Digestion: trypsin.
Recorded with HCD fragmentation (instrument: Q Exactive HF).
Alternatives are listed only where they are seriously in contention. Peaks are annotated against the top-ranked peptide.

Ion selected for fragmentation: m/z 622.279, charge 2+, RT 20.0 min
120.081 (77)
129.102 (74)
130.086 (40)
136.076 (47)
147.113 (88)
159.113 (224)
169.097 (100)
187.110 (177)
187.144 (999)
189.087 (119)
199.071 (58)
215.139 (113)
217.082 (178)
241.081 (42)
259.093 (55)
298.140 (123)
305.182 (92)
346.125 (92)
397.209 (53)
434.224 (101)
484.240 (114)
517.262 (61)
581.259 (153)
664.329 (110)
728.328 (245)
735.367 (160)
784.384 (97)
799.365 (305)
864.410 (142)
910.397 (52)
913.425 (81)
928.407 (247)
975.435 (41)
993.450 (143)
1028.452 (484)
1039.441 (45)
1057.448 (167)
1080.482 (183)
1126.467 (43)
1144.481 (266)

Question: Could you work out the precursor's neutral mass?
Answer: 1242.543 Da = 2 × (m/z − 1.00728).

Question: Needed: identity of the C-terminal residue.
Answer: Lysine, written K.

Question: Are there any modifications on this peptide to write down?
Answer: Yes, it has oxidation on M7.

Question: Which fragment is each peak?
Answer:
120.081	imm. F
129.102	y1-H2O
130.086	y1-NH3
147.113	y1
159.113	a2
169.097	b2-H2O
187.110	b2
189.087	internal SE-CO
199.071	internal SE-H2O
217.082	internal SE
241.081	internal EE-H2O
259.093	internal EE
298.140	b3-H2O
305.182	y3
346.125	internal SEE
434.224	y4
517.262	y5-CH4SO
581.259	y5
664.329	y6-CH4SO
728.328	y6
735.367	y7-CH4SO
799.365	y7
864.410	y8-CH4SO
910.397	y8-H2O
928.407	y8
993.450	y9-CH4SO
1039.441	y9-H2O
1057.448	y9
1080.482	y10-CH4SO
1126.467	y10-H2O
1144.481	y10

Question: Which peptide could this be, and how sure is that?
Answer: VSEEAFM[+15.9949]EGTK
Match confidence: very high
Other candidates: n/a

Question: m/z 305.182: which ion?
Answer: The peak at m/z 305.182 belongs to y3, i.e. the last 3 residues (GTK), charge 1+.

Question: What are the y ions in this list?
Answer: y1, y3, y4, y5, y6, y7, y8, y9 and y10.